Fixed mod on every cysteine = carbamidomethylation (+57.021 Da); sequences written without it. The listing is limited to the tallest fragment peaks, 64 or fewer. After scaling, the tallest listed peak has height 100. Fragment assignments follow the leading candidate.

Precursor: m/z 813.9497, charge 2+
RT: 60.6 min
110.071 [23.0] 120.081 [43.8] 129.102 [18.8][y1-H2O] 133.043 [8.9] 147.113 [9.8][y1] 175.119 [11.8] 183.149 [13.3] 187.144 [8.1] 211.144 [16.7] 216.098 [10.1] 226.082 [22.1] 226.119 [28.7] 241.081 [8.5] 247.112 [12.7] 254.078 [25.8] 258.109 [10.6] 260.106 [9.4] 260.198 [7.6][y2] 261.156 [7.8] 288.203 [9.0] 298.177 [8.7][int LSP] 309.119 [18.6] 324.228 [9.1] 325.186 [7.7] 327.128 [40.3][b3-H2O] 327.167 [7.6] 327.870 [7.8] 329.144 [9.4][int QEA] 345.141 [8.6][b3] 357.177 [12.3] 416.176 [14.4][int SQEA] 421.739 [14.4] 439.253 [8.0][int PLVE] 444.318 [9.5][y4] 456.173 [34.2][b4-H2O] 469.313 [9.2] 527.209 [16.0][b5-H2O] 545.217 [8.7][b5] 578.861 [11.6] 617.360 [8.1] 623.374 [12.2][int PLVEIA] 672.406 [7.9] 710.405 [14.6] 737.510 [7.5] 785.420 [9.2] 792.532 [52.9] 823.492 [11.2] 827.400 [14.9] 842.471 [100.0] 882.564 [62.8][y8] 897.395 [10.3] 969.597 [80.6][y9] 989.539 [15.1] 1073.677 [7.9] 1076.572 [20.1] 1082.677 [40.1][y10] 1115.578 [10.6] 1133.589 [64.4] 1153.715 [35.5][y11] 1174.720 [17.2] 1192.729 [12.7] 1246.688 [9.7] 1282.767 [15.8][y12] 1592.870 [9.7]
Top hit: ESQEALSPLVEIALK - 0.99
Monoisotopic mass: 1625.8876 Da
Error: -1.7 ppm
Share of listed intensity explained: 36%
Backbone bonds with an ion: 8 of 14
Residues whose order the peaks leave open: E1-Q3, P8-E11, I12-A13

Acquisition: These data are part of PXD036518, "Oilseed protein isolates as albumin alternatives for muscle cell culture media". The study tests bulk oilseed protein isolates from rapeseed, cottonseed and soybean as cheap replacements for recombinant albumin in serum-free media for bovine muscle stem cells. The isolates were characterized by shotgun proteomics to relate their protein composition to their function in culture. Recorded for this sample: organism: Brassica napus; material: rapeseed protein isolate; extract: alkaline extraction, acid precipitation, soluble at pH 7.2, ultrafiltration 3 kDa. The protease used was trypsin. Instrument: Orbitrap Exploris 480; fragmentation: HCD.